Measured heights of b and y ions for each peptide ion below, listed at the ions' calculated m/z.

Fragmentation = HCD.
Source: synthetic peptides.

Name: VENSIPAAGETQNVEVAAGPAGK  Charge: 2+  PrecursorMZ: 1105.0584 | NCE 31
147.11	3	y1
204.13	5	y2
229.12	29	b2
343.16	19	b3
372.22	12	y4
429.25	27	y5
430.19	40	b4
500.28	22	y6
543.28	6	b5
571.32	32	y7
670.39	13	y8
749.88	2	y16(2+)
799.43	22	y9
833.92	66	y18(2+)
890.47	2	y19(2+)
898.50	9	y10
1012.54	13	y11
1069.52	2	b11
1140.60	7	y12
1241.65	14	y13
1370.69	4	y14
1410.69	2	b14
1427.71	23	y15
1498.75	12	y16
1569.79	6	y17
1666.84	100	y18

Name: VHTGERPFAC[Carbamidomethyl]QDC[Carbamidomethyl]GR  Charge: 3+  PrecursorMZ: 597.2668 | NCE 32
175.12	2	y1
237.13	32	b2
338.18	2	b3
392.17	13	y3
507.20	1	y4
555.73	1	y9(2+)
633.78	3	y10(2+)
635.26	1	y5
698.30	1	y11(2+)
726.81	29	y12(2+)
777.33	100	y13(2+)
795.29	2	y6
845.86	5	y14(2+)
866.32	2	y7
1110.45	5	y9

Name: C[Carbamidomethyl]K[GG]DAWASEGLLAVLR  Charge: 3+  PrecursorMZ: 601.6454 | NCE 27
175.12	8	y1
286.20	6	y5(2+)
288.20	9	y2
387.27	29	y3
388.16	6	b5(2+)
403.18	2	b2
423.68	13	b6(2+)
458.31	91	y4
467.20	9	b7(2+)
479.29	3	y9(2+)
518.20	2	b3
531.72	4	b8(2+)
560.23	28	b9(2+)
571.39	100	y5
589.24	6	b4
616.77	9	b10(2+)
673.31	3	b11(2+)
684.48	23	y6
708.83	3	b12(2+)
741.50	91	y7
775.32	20	b5
846.36	33	b6
870.54	21	y8
933.39	12	b7
957.57	27	y9
1028.61	5	y10
1062.43	4	b8
1119.45	26	b9
1232.54	11	b10

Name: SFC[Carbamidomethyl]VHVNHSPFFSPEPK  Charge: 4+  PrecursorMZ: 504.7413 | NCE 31
147.11	12	y1
235.11	13	b2
235.63	11	y4(2+)
244.17	100	y2
279.15	1	y5(2+)
327.82	1	b8(3+)
356.83	3	b9(3+)
395.14	4	b3
429.54	1	y11(3+)
470.26	44	y4
474.74	18	y8(2+)
491.22	19	b8(2+)
518.26	1	y9(2+)
534.74	25	b9(2+)
557.29	36	y5
583.26	14	b10(2+)
594.62	4	y15(3+)
631.27	3	b5
643.81	4	y11(2+)
656.80	24	b11(2+)
704.36	34	y6
730.33	9	b6
761.88	7	y13(2+)
844.38	6	b7
851.43	11	y7
948.48	22	y8
981.44	5	b8
1035.51	3	y9
1068.47	5	b9

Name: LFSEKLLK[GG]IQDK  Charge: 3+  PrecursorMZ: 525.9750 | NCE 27
147.11	4	y1
261.16	13	b2
262.14	4	y2
390.20	4	y3
503.28	6	y4
550.35	5	y8(2+)
605.33	1	b5
614.87	4	y9(2+)
658.38	100	y10(2+)
718.41	2	b6
731.92	44	y11(2+)
745.42	6	y5
831.50	1	b7
858.50	5	y6
971.59	3	y7

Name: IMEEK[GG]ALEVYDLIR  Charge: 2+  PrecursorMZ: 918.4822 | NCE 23
175.12	34	y1
245.13	12	b2
288.20	13	y2
374.17	11	b3
401.29	20	y3
503.22	15	b4
516.31	29	y4
667.38	22	y10(2+)
679.38	74	y5
731.90	34	y11(2+)
745.35	62	b5
778.45	53	y6
796.42	99	y12(2+)
816.39	42	b6
861.94	63	y13(2+)
907.49	71	y7
929.48	61	b7
1020.57	73	y8
1058.52	52	b8
1091.61	100	y9
1157.59	53	b9
1320.65	14	b10
1333.75	26	y10
1435.68	14	b11
1462.79	15	y11
1661.85	22	b13

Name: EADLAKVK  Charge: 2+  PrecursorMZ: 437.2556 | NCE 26
147.11	88	y1
201.09	12	b2
246.18	29	y2
279.70	12	y5(2+)
316.11	12	b3
337.22	33	y6(2+)
372.73	21	y7(2+)
374.28	21	y3
445.31	100	y4
558.40	42	y5
673.42	75	y6
727.40	21	b7

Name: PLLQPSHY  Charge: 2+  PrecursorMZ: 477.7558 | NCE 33
182.08	84	y1
211.14	56	b2
319.14	44	y2
324.23	11	b3
387.22	4	b7(2+)
406.17	12	y3
452.29	12	b4
503.22	100	y4
631.28	5	y5
636.37	5	b6
744.37	29	y6
773.43	3	b7
857.45	21	y7

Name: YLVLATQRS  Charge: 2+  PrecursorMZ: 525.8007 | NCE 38
106.05	5	y1
262.15	3	y2
277.15	95	b2
376.22	12	b3
390.21	6	y3
491.26	26	y4
562.29	76	y5
675.38	96	y6
774.45	100	y7
887.53	12	y8

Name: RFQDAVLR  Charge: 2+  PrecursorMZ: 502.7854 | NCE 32
175.12	79	y1
274.13	2	b4(2+)
288.20	6	y2
304.18	2	b2
309.65	3	b5(2+)
359.19	2	b6(2+)
387.27	3	y3
432.24	4	b3
458.31	100	y4
547.26	97	b4
573.34	9	y5
618.30	31	b5
701.39	16	y6
717.37	57	b6
830.45	40	b7
848.46	37	y7

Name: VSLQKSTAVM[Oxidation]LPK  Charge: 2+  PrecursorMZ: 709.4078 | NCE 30
147.11	18	y1
187.11	18	b2
244.17	100	y2
300.19	4	b3
357.25	18	y3
428.25	27	b4
495.79	10	y9(2+)
504.29	13	y4
531.29	8	b10(2+)
556.35	7	b5
559.82	17	y10(2+)
603.35	8	y5
616.36	41	y11(2+)
643.38	9	b6
659.87	46	y12(2+)
674.39	12	y6
744.43	3	b7
775.44	23	y7
815.46	9	b8
862.47	96	y8
914.53	8	b9
990.57	61	y9
1061.57	11	b10
1118.62	17	y10
1174.65	22	b11

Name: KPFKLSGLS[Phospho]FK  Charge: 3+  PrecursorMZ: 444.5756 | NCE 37
147.11	100	y1
226.15	14	b2
294.18	41	y2
373.22	48	b3

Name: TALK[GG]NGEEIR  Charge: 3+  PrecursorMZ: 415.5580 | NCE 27
173.09	76	b2
175.12	25	y1
264.66	6	b4(2+)
286.18	6	b3
288.20	53	y2
414.71	4	b7(2+)
417.25	70	y3
480.25	47	y7(2+)
536.79	75	y8(2+)
546.29	31	y4
572.31	14	y9(2+)
603.31	72	y5
717.35	100	y6
959.49	14	y7